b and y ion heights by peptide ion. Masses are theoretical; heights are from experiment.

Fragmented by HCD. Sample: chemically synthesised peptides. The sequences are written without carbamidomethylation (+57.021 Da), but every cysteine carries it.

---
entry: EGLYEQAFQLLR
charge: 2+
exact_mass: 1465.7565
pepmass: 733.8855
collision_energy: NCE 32
mz: [1337.721, 1280.700, 1167.616, 1066.484, 1004.552, 938.425, 875.510, 791.357, 747.451, 720.320, 676.414, 592.261, 584.311, 529.346, 502.780, 463.219, 438.259, 401.287, 300.155, 288.203, 187.071, 175.119]
abundance: [13, 22, 575, 6, 1000, 8, 986, 20, 800, 10, 586, 23, 13, 291, 5, 49, 8, 239, 384, 194, 457, 261]
ion: ["y11", "y10", "y9", "b9", "y8", "b8", "y7", "b7", "y6", "b6", "y5", "b5", "y9^2+", "y4", "y8^2+", "b4", "y7^2+", "y3", "b3", "y2", "b2", "y1"]

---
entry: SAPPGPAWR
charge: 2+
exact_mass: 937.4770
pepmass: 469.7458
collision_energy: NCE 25
mz: [780.415, 683.362, 586.310, 529.288, 426.230, 410.203, 390.711, 353.182, 342.185, 293.658, 265.148, 256.129, 175.119, 159.076]
abundance: [35, 95, 15, 6, 2, 1, 1000, 1, 53, 2, 1, 9, 3, 12]
ion: ["y7", "y6", "y5", "y4", "y8^2+", "b5", "y7^2+", "b4", "y6^2+", "y5^2+", "y4^2+", "b3", "y1", "b2"]

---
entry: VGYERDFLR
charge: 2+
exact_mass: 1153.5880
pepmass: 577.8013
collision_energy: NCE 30
mz: [998.505, 980.484, 867.400, 720.331, 605.304, 550.298, 528.267, 499.756, 449.203, 435.271, 418.225, 353.703, 320.160, 288.203, 175.119, 157.097]
abundance: [156, 592, 241, 966, 71, 180, 101, 31, 53, 1000, 22, 489, 70, 33, 887, 88]
ion: ["y7", "b8", "b7", "b6", "b5", "y4", "y8^2+", "y7^2+", "b4", "y3", "y6^2+", "y5^2+", "b3", "y2", "y1", "b2"]

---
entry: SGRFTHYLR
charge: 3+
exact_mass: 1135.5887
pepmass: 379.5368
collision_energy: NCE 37
mz: [836.441, 689.373, 686.337, 588.325, 549.278, 525.286, 496.775, 451.266, 448.230, 425.204, 418.724, 345.190, 343.672, 301.162, 294.666, 288.203, 275.143, 224.619, 175.119, 151.085, 145.061]
abundance: [31, 53, 40, 176, 154, 32, 3, 1000, 115, 3, 14, 30, 46, 520, 179, 548, 7, 2, 977, 11, 66]
ion: ["y6", "y5", "b6", "y4", "b5", "y8^2+", "y7^2+", "y3", "b4", "b7^2+", "y6^2+", "y5^2+", "b6^2+", "b3", "y4^2+", "y2", "b5^2+", "b4^2+", "y1", "b3^2+", "b2"]

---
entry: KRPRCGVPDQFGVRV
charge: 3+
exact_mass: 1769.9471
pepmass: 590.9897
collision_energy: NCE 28
mz: [917.484, 820.431, 749.391, 743.883, 705.404, 699.857, 671.346, 597.812, 533.782, 508.780, 459.246, 427.743, 378.208, 285.203, 269.682, 118.086]
abundance: [161, 43, 96, 295, 412, 71, 51, 81, 1000, 42, 153, 67, 25, 93, 28, 74]
ion: ["y8", "y7", "b13^2+", "y13^2+", "y6", "b12^2+", "b11^2+", "b10^2+", "b9^2+", "y9^2+", "y8^2+", "b7^2+", "b6^2+", "b2", "b4^2+", "y1"]

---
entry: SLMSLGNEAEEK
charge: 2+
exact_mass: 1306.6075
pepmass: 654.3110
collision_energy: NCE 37
mz: [1107.499, 976.458, 889.426, 776.342, 719.321, 605.278, 554.253, 476.235, 419.196, 405.198, 360.164, 332.164, 276.155, 201.123, 147.113]
abundance: [171, 465, 270, 714, 127, 151, 33, 353, 56, 165, 9, 107, 239, 1000, 133]
ion: ["y10", "y9", "y8", "y7", "y6", "y5", "y10^2+", "y4", "b4", "y3", "y6^2+", "b3", "y2", "b2", "y1"]

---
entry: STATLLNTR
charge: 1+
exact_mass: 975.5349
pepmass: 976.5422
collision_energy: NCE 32
mz: [802.430, 788.462, 616.378, 587.340, 503.294, 474.256, 390.210, 361.172, 276.167, 189.087, 175.119]
abundance: [133, 91, 215, 256, 148, 475, 194, 746, 365, 90, 1000]
ion: ["b8", "y7", "y5", "b6", "y4", "b5", "y3", "b4", "y2", "b2", "y1"]

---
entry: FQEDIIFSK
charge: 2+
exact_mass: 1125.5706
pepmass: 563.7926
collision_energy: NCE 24
mz: [979.509, 851.451, 722.408, 607.381, 494.297, 490.258, 405.177, 381.213, 276.134, 234.145, 147.113]
abundance: [109, 1000, 187, 95, 102, 161, 72, 130, 630, 114, 198]
ion: ["y8", "y7", "y6", "y5", "y4", "y8^2+", "b3", "y3", "b2", "y2", "y1"]

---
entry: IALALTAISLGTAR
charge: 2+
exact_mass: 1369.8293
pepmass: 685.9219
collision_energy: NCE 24
mz: [1257.753, 1186.715, 1073.631, 1024.640, 1002.594, 967.619, 889.510, 854.535, 788.462, 767.503, 717.425, 654.419, 604.341, 593.861, 583.381, 517.309, 501.801, 482.334, 404.225, 369.250, 347.204, 298.213, 246.156, 185.128, 175.119]
abundance: [26, 71, 291, 11, 481, 7, 1000, 22, 555, 89, 554, 216, 530, 73, 120, 180, 34, 209, 261, 564, 99, 326, 33, 233, 33]
ion: ["y13", "y12", "y11", "b11", "y10", "b10", "y9", "b9", "y8", "b8", "y7", "b7", "y6", "y12^2+", "b6", "y5", "y10^2+", "b5", "y4", "b4", "y3", "b3", "y2", "b2", "y1"]

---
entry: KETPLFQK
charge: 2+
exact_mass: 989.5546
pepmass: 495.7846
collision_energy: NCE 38
mz: [632.377, 422.240, 359.193, 275.171, 268.166, 258.145, 147.113]
abundance: [1000, 531, 584, 222, 132, 560, 996]
ion: ["y5", "y3", "b3", "y2", "y4^2+", "b2", "y1"]

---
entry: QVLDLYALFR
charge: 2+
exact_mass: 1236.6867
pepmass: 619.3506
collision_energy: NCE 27
mz: [1109.635, 1063.582, 1010.567, 897.483, 803.430, 782.456, 669.372, 569.329, 506.309, 505.787, 456.245, 435.271, 391.732, 341.218, 335.190, 322.187, 228.134, 175.119]
abundance: [62, 5, 1000, 627, 6, 411, 762, 21, 470, 26, 46, 150, 13, 67, 5, 143, 312, 64]
ion: ["y9", "b9", "y8", "y7", "b7", "y6", "y5", "b5", "y4", "y8^2+", "b4", "y3", "y6^2+", "b3", "y5^2+", "y2", "b2", "y1"]

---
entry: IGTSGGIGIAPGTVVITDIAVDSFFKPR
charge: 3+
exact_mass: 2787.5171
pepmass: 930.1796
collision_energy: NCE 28
mz: [1962.069, 1706.948, 1609.880, 1607.879, 1508.811, 1395.727, 1294.679, 1280.721, 1215.673, 1187.162, 1181.652, 1179.652, 1158.652, 1102.110, 1082.584, 1073.599, 1066.568, 1017.057, 995.531, 981.538, 981.536, 933.012, 924.515, 904.501, 896.462, 853.977, 827.462, 804.443, 781.436, 756.425, 754.909, 698.367, 694.404, 647.843, 643.341, 590.330, 586.320, 547.335, 533.788, 498.269, 473.235, 448.735, 416.214, 400.267, 391.221, 359.193, 272.172, 175.119, 171.113]
abundance: [54, 47, 98, 167, 316, 499, 269, 105, 36, 23, 208, 254, 33, 311, 77, 57, 537, 556, 320, 1000, 1000, 45, 40, 17, 331, 38, 211, 66, 357, 104, 63, 77, 76, 26, 99, 33, 115, 86, 50, 66, 166, 16, 42, 126, 44, 27, 283, 45, 136]
ion: ["y18", "y15", "b18", "y14", "y13", "y12", "y11", "b15", "y24^2+", "y23^2+", "b14", "y10", "y22^2+", "y21^2+", "b13", "y20^2+", "y9", "y19^2+", "y8", "y18^2+", "b12", "y17^2+", "b11", "y16^2+", "y7", "y15^2+", "b10", "y14^2+", "y6", "b9", "y13^2+", "y12^2+", "y5", "y11^2+", "b8", "y10^2+", "b7", "y4", "y9^2+", "y8^2+", "b6", "y7^2+", "b5", "y3", "y6^2+", "b4", "y2", "y1", "b2"]

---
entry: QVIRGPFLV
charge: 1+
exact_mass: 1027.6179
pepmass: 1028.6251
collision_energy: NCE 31
mz: [911.546, 900.567, 801.498, 798.462, 688.414, 554.341, 532.313, 497.319, 475.292, 341.218, 231.170, 228.134]
abundance: [465, 40, 88, 87, 158, 308, 179, 1000, 189, 115, 31, 282]
ion: ["b8", "y8", "y7", "b7", "y6", "b5", "y5", "b4", "y4", "b3", "y2", "b2"]